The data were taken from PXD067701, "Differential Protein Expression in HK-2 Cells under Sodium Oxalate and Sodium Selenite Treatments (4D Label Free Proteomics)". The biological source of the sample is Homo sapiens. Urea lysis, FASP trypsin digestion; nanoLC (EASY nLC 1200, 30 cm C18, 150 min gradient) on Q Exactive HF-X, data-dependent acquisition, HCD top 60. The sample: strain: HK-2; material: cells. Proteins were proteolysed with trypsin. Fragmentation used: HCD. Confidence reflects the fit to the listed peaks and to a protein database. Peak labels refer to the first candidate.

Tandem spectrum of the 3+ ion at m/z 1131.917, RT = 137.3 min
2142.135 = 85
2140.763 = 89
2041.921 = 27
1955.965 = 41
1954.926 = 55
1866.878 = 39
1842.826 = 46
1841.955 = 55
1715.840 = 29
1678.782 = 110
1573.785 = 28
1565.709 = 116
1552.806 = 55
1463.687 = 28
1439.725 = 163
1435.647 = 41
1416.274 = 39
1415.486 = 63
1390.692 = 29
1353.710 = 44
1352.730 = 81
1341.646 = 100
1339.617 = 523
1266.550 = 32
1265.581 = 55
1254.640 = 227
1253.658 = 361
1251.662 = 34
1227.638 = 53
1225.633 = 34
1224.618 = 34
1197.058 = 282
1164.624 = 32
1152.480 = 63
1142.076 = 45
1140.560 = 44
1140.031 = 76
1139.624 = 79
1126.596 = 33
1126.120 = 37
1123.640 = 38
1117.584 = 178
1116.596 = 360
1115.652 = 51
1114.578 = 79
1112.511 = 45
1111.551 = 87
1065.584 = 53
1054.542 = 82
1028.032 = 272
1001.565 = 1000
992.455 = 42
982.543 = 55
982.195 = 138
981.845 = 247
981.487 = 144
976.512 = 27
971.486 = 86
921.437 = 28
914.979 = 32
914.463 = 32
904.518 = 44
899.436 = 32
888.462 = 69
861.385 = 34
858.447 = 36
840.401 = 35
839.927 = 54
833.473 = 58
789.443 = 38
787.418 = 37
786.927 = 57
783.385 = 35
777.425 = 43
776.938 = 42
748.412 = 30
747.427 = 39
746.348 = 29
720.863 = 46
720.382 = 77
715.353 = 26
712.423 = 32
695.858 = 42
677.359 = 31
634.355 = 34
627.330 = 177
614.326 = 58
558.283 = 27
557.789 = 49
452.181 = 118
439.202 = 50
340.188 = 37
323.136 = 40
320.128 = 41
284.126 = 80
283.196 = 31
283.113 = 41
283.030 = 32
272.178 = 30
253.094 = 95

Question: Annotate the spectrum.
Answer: 253.09 is internal HD | 284.13 is internal PGE | 323.14 is b4 | 340.19 is internal PEL | 452.18 is b5 | 627.33 is y12(2+) | 720.38 is y14(2+) | 833.47 is y8 | 858.45 is y16(2+) | 899.44 is b9 | 904.52 is y9 | 914.98 is y17(2+) | 921.44 is b17(2+) | 1001.57 is y10 | 1028.03 is y19(2+) | 1116.60 is y11 | 1142.08 is y21(2+) | 1197.06 is b22(2+) | 1224.62 is b12 | 1253.66 is y12 | 1339.62 is b13 | 1352.73 is y13 | 1439.73 is y14 | 1552.81 is y15 | 1565.71 is b15 | 1678.78 is b16 | 1954.93 is b18

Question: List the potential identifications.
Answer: (-17.03)-QGPGEPPPRPDLDPELYLSVHDPAGALQAAFR - 0.99